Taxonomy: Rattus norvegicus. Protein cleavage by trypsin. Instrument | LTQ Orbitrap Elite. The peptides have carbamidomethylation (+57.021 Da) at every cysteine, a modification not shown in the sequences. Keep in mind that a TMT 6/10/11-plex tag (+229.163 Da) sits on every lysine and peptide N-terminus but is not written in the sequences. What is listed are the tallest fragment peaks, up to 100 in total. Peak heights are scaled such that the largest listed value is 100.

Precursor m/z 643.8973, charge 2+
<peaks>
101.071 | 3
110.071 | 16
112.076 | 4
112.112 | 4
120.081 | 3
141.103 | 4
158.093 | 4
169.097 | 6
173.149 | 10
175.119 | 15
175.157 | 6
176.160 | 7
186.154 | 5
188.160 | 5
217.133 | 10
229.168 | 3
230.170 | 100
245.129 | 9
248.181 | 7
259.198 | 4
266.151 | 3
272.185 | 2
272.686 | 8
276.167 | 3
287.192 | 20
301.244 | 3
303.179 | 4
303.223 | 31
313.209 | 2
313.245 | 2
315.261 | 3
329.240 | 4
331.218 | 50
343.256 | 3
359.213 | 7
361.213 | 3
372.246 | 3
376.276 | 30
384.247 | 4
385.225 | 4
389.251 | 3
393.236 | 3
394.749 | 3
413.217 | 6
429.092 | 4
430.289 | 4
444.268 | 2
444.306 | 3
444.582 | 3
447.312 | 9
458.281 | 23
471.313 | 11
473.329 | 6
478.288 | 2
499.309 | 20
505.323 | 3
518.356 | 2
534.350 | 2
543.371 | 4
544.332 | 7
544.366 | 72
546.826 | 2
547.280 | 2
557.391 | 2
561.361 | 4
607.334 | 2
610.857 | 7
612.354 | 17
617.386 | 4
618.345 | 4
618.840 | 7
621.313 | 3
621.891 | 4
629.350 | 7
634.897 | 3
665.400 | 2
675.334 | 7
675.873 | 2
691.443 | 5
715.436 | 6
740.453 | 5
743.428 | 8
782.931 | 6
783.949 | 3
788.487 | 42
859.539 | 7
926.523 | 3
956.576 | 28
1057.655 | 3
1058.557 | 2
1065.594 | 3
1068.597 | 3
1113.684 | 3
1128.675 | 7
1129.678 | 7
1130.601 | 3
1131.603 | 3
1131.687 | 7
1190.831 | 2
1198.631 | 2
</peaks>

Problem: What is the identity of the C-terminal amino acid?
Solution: Lysine (K).

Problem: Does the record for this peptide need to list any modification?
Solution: The answer is no.

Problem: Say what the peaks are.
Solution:
120.081  imm(F)
230.170  tag ion
266.151  int(PAP)
303.223  a1
331.218  b1
376.276  y1
394.749  y5^2
413.217  int(PAPF)
430.289  y2-NH3
447.312  y2
471.313  a3
499.309  b3
544.366  y3
634.897  parent-H2O^2
715.436  a5
743.428  b5
788.487  y5
956.576  y7

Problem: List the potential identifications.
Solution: TPAPFPAK (high)

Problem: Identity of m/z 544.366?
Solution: m/z 544.366 corresponds to y3, i.e. the last 3 residues (PAK), charge 1+.

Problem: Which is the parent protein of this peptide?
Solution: Family with sequence similarity 83, member H (Fam83h, A0A0G2K8J4), residues 843 to 850.

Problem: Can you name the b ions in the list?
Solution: b1, b3 and b5.

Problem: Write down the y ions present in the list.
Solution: y1, y2, y3, y5 and y7.